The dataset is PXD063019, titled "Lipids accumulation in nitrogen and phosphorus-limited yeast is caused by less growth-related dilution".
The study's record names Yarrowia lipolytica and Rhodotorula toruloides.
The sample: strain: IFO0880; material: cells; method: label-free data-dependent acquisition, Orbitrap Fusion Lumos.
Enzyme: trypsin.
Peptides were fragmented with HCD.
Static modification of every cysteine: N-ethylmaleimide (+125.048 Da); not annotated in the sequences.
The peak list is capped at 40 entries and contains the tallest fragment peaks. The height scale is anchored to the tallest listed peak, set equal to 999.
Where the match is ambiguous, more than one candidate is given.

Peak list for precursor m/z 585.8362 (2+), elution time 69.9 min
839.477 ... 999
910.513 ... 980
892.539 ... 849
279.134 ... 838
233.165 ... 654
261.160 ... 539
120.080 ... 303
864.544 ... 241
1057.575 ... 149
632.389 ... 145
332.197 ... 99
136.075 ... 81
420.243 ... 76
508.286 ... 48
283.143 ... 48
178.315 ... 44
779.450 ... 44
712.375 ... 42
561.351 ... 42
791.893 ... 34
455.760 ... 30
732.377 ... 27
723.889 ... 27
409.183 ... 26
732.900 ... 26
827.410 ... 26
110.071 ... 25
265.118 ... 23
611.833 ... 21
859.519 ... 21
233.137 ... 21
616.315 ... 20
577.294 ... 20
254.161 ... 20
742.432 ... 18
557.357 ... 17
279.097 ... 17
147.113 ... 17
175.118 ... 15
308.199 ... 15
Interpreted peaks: 279.134 -> y2, 839.477 -> y7, 420.243 -> y7 2+, 910.513 -> y8, 455.760 -> y8 2+, 1057.575 -> y9, 261.160 -> b2, 332.197 -> b3, 779.450 -> b7, 892.539 -> b8, 233.165 -> a2, 864.544 -> a8, 254.161 -> int PR, 308.199 -> int PPL, 561.351 -> int PRPPL, 120.080 -> immonium F, 136.075 -> immonium Y
Assignment: LFAPRPPLPY
Estimated probability: 0.99
Formula: C59H87N13O12
Monoisotopic mass: 1169.6597 Da
Intensity explained: 89%
Cleavages seen: 5 of 9
Precursor neutral mass: 1169.658 Da